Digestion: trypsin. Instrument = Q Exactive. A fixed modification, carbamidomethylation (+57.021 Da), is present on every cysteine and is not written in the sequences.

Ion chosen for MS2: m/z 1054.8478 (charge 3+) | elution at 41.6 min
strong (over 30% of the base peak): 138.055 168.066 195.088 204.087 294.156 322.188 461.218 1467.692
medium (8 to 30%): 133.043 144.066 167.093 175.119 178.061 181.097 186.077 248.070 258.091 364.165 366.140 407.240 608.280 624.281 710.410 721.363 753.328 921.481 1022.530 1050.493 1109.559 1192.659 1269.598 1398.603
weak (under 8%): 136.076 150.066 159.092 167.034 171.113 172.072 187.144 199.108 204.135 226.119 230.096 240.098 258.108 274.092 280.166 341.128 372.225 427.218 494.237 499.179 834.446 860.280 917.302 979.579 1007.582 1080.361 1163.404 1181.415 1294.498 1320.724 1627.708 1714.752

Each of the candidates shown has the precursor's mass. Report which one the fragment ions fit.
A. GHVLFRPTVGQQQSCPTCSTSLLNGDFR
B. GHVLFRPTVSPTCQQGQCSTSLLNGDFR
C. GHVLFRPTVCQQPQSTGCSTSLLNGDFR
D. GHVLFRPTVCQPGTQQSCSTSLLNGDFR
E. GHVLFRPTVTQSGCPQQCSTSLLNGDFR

The answer is GHVLFRPTVGQQQSCPTCSTSLLNGDFR, option A. Ion matches (b and y): 20 for A, 15 for B, 15 for C, 15 for D and 15 for E.

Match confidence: confident, 99%
Assignments: 133.043 -> immonium C(cam), 167.093 -> a2, 171.113 -> internal PT-28, 172.072 -> internal NG, 175.119 -> y1, 181.097 -> internal PT-18, 195.088 -> b2, 199.108 -> internal PT, 230.096 -> internal CP-28, 248.070 -> internal SC, 258.091 -> internal CP, 294.156 -> b3, 322.188 -> y2, 407.240 -> b4, 494.237 -> y4, 608.280 -> y5, 710.410 -> b6, 721.363 -> y6, 834.446 -> y7, 921.481 -> y8, 979.579 -> a9, 1007.582 -> b9, 1022.530 -> y9, 1109.559 -> y10, 1192.659 -> b11, 1269.598 -> y11, 1320.724 -> b12, 1467.692 -> y13, 1627.708 -> y14, 1714.752 -> y15